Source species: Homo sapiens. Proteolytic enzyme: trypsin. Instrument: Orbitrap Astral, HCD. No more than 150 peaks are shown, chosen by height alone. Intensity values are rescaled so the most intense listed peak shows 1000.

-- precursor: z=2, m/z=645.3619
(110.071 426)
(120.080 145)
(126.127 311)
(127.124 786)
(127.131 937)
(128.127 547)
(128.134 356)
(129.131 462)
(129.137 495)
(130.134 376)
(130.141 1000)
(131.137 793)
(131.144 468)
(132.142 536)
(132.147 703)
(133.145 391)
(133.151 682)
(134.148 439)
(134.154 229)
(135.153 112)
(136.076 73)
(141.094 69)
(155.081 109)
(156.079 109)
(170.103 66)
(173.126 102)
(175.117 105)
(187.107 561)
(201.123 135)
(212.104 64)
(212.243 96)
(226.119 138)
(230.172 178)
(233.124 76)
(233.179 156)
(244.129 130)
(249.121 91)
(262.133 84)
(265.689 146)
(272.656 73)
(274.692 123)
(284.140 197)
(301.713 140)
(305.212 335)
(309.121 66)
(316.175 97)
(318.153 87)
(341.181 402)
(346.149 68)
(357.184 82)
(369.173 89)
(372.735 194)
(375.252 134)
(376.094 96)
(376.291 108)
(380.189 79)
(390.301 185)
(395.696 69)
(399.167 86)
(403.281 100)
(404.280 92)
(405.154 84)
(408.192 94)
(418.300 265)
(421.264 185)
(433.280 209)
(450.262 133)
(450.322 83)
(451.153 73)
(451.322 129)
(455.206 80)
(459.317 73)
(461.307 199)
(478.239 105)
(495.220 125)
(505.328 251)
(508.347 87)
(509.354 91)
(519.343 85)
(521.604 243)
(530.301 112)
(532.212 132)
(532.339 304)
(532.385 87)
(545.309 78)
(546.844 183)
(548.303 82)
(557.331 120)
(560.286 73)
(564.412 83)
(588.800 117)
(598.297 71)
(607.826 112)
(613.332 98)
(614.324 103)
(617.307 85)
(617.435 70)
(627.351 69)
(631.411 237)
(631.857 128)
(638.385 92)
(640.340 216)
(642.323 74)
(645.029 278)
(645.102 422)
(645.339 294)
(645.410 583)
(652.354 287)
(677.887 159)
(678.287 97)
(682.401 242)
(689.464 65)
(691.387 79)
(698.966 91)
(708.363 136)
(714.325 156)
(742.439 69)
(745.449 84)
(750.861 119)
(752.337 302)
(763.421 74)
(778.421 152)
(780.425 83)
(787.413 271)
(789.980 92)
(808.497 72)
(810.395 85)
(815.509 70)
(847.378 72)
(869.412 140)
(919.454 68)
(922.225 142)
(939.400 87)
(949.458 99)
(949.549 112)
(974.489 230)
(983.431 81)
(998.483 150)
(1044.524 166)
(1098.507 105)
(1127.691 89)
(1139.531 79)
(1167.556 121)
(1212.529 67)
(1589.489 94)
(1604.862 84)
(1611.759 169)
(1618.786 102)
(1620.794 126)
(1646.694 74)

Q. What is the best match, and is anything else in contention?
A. [TMTpro]-QVVNFGPGPA
Estimated confidence: very high, 99%
Lower-ranked matches: n/a

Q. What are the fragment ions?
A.
| m/z | ion |
|---|---|
| 187.107 | y2 +PA |
| 244.129 | y3 +G |
| 341.181 | y4 +P |
| 433.280 | b1 +[TMTpro]-Q |
| 532.339 | b2 +V |
| 631.411 | b3 +V |
| 745.449 | b4 +N |
| 949.549 | b6 +FG |
| 226.119 | y3-H2O |
| 120.080 | imm(F) |
| 305.212 | intact tag |
| 126.127 | reporter ion |
| 127.124 | reporter ion |
| 127.131 | reporter ion |
| 128.127 | reporter ion |
| 128.134 | reporter ion |
| 129.131 | reporter ion |
| 129.137 | reporter ion |
| 130.134 | reporter ion |
| 130.141 | reporter ion |
| 131.137 | reporter ion |
| 131.144 | reporter ion |
| 132.142 | reporter ion |
| 132.147 | reporter ion |
| 133.145 | reporter ion |
| 133.151 | reporter ion |
| 134.148 | reporter ion |
| 134.154 | reporter ion |
| 135.153 | reporter ion |

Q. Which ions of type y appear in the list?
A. y2, y3 and y4.

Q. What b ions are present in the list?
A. b1, b2, b3, b4 and b6.